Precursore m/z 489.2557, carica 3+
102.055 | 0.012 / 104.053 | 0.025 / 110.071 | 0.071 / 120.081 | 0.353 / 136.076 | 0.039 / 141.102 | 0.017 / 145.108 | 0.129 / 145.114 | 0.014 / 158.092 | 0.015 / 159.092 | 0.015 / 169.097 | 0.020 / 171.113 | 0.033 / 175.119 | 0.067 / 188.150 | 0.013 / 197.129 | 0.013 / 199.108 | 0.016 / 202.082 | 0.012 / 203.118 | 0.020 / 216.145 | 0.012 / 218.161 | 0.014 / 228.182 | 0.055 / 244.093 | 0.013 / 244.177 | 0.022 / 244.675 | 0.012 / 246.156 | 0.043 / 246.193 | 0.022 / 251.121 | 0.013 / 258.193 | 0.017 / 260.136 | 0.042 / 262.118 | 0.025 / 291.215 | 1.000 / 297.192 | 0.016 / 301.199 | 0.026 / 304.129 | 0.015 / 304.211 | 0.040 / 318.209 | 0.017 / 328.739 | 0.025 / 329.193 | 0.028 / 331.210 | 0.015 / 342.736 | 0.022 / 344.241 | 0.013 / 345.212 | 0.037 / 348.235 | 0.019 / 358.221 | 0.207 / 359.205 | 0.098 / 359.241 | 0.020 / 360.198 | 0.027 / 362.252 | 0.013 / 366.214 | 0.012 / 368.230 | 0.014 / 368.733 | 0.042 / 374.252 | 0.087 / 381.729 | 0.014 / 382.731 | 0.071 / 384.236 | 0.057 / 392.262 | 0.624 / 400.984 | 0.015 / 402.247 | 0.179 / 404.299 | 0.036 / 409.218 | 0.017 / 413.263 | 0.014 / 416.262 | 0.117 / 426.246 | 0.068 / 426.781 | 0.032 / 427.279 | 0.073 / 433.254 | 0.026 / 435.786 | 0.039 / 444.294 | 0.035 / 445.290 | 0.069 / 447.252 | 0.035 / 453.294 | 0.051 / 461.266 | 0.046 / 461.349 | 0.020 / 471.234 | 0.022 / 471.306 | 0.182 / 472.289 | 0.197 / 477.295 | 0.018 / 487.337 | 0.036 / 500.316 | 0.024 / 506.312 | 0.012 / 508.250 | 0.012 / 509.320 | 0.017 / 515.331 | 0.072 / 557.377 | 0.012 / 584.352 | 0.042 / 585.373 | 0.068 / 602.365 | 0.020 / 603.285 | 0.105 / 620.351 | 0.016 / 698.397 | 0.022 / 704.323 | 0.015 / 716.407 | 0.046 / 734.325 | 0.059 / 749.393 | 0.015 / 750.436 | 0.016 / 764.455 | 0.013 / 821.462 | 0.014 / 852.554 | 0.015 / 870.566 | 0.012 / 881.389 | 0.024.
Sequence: (itraq4)-DVLIFMDQNAR 99%
Formula: C61[13C]3H104N17[15N]O19S; Theoretical neutral mass: 1464.7517 Da; Error: -4.4 ppm; Explained intensity: 23%; Measured neutral mass: 1464.745 Da
Peaks accounted for: 175.119 -> y1, 246.156 -> y2, 360.198 -> y3, 603.285 -> y5, 734.325 -> y6, 881.389 -> y7, 260.136 -> b1, 359.205 -> b2, 472.289 -> b3, 585.373 -> b4, 158.092 -> y1-NH3, 471.234 -> y4-NH3, 331.210 -> a2, 444.294 -> a3, 557.377 -> a4, 104.053 -> Imm-M, 120.081 -> Imm-F, 145.108 -> intact tag

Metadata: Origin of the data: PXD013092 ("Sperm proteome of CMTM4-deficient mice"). Species: Mus musculus. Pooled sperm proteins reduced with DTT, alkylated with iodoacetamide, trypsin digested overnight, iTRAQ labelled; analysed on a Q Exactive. Recorded for this sample: material: sperm; itraq mix: Cmtm4 knockout and wild type. Protease for the digest: trypsin. Instrument = Q Exactive.